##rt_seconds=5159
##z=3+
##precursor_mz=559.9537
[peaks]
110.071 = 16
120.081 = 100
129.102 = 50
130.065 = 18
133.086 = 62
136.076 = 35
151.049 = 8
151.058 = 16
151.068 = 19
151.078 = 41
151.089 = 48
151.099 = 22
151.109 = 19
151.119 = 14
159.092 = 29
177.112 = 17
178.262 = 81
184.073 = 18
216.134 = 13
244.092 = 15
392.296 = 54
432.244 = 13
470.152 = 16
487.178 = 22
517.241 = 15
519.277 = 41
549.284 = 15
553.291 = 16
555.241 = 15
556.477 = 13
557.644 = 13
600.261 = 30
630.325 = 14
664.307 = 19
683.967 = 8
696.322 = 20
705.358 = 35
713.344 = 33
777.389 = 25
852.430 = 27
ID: QDNEILIFWSKDIG
Est. probability: 0.99
Modified residues: none
Molecular formula: C77H116N18O24
Precursor mass error: -1.0 ppm
Intensity explained: 38%
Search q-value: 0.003
From protein: C-reactive protein (CRP, P02741)
Species: Homo sapiens
Observed mass: 1676.839 Da
Order not shown by the fragments: Q1-D2, N3-E4, K11-G14
Peak labels: imm F at 120.081 | imm W at 159.092 | b2 at 244.092 | y4 at 432.244 | b4-NH3 at 470.152 | b4 at 487.178 | int(WSKD) at 517.241 | y5 at 519.277 | int(FWSK) at 549.284 | b5 at 600.261 | b6-NH3 at 696.322 | y6 at 705.358 | b6 at 713.344 | y7 at 852.430

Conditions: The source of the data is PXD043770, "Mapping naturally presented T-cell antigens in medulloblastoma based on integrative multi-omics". Derived from Homo sapiens. Proteolytic digestion was not part of the sample preparation. Fragment spectra were generated by HCD and measured on Orbitrap Fusion Lumos.